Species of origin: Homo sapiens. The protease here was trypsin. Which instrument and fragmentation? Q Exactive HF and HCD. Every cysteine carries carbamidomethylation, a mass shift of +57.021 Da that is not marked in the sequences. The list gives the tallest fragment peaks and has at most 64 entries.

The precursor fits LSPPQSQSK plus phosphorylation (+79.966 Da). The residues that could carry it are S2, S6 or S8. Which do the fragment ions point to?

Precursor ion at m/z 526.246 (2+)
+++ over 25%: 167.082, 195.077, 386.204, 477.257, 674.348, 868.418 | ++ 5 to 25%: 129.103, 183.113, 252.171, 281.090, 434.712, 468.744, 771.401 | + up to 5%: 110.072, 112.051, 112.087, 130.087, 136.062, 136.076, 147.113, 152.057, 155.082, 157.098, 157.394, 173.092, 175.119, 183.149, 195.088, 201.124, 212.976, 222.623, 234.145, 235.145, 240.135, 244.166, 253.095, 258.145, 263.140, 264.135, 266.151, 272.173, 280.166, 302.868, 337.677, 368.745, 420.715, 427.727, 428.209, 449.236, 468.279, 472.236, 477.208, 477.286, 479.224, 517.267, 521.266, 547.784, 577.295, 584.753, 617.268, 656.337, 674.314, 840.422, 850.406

Judged by y7++ at 386.204, y6 at 674.348 and y7 at 771.401, the fit is to S2 and not to S6. What is seen for y7++ at 386.204, y6 at 674.348 and y7 at 771.401 fits S2 and does not fit S8. The modification is assigned to S2: LS(+79.97)PPQSQSK.

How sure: secure
Fragment matches: 129.103: y1-H2O | 130.087: y1-NH3 | 147.113: y1 | 183.113: b2-H3PO4 | 234.145: y2 | 253.095: a2 | 280.166: b3-H3PO4 | 281.090: b2 | 337.677: y6++ | 386.204: y7++ | 420.715: y8-H3PO4++ | 449.236: y4 | 477.257: precursor-H3PO4++ | 577.295: y5 | 656.337: y6-H2O | 674.348: y6 | 771.401: y7 | 840.422: y8-H3PO4